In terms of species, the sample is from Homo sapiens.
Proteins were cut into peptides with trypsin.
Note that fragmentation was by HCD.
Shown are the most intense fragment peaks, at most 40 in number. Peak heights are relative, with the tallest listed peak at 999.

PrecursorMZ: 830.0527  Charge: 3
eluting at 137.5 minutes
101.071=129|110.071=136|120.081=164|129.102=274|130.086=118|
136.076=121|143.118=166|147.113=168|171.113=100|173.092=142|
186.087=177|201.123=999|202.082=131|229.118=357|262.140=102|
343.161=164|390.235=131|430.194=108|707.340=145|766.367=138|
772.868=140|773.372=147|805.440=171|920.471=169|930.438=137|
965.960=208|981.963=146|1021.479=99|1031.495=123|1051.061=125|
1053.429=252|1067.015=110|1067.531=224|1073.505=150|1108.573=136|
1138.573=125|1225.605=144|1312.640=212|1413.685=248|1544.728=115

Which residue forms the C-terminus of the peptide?
Lysine, symbol K.

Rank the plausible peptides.
DLNSQADSLMTSSAFDTSQVKDK
Probability: 99%

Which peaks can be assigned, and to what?
y1 = 147.113; y2 = 262.140; y3 = 390.235; y7 = 805.440; y8 = 920.471; y9 = 1067.531; y10 = 1138.573; y11 = 1225.605; y12 = 1312.640; y13 = 1413.685; y13++ = 707.340; y14 = 1544.728; y14++ = 772.868; y17++ = 930.438; y18++ = 965.960; y20++ = 1073.505; b2 = 229.118; b3 = 343.161; b4 = 430.194; y1-H2O = 129.102; y1-NH3 = 130.086; y19-NH3++ = 1021.479; a2 = 201.123; internal NS = 202.082; Q immonium = 101.071; F immonium = 120.081; y14++ 13C = 773.372

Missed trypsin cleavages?
Number missed: 1, directly after K21.

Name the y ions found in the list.
y1, y2, y3, y7, y8, y9, y10, y11, y12, y13, y14, y17, y18 and y20.

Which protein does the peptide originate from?
Spectrin alpha chain, non-erythrocytic 1 (SPTAN1, Q13813), residues 1716 to 1738.